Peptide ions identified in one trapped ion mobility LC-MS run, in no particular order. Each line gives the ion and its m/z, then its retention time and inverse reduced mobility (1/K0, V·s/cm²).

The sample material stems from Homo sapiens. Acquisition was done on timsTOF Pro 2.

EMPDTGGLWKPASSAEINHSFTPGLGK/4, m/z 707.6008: 73.1 min, 1/K0 1.018
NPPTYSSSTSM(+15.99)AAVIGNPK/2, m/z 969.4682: 49.5 min, 1/K0 1.151
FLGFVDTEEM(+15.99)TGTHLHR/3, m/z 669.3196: 60.1 min, 1/K0 0.929
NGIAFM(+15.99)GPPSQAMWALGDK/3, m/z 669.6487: 83.3 min, 1/K0 0.871
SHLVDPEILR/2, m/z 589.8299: 54.8 min, 1/K0 0.958
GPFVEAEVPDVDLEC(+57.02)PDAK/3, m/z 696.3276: 79.2 min, 1/K0 0.958
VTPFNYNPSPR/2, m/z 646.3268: 54.6 min, 1/K0 0.968
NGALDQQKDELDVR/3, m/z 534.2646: 49.8 min, 1/K0 0.858
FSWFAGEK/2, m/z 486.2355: 63.1 min, 1/K0 0.841
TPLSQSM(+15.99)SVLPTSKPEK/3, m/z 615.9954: 48.1 min, 1/K0 0.935
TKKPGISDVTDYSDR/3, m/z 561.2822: 37.9 min, 1/K0 0.864
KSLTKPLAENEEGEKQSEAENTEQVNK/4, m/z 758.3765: 32.4 min, 1/K0 1.018
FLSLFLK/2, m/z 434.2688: 81.3 min, 1/K0 0.810
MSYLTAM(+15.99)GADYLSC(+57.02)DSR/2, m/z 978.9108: 67.1 min, 1/K0 1.152
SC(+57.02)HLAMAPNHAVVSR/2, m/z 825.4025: 34.8 min, 1/K0 1.092
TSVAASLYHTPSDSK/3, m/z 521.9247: 42.2 min, 1/K0 0.851
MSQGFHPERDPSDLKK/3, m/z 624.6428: 31.8 min, 1/K0 0.911
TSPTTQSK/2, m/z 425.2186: 8.3 min, 1/K0 0.768
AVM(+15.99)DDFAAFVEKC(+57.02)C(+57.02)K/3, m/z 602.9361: 65.4 min, 1/K0 0.905
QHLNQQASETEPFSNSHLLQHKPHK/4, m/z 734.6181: 36.2 min, 1/K0 0.987
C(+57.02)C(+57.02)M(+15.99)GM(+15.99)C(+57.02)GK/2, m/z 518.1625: 8.3 min, 1/K0 0.835
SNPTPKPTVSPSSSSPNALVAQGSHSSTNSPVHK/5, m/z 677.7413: 44.8 min, 1/K0 1.003
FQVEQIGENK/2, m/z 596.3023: 48.6 min, 1/K0 0.945
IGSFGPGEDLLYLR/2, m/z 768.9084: 85.3 min, 1/K0 1.059
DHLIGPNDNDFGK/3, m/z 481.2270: 48.3 min, 1/K0 0.771
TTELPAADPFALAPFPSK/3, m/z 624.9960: 91.9 min, 1/K0 0.945
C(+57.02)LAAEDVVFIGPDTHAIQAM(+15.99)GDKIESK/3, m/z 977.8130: 73.1 min, 1/K0 1.199
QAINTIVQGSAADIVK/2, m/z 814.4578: 68.6 min, 1/K0 1.079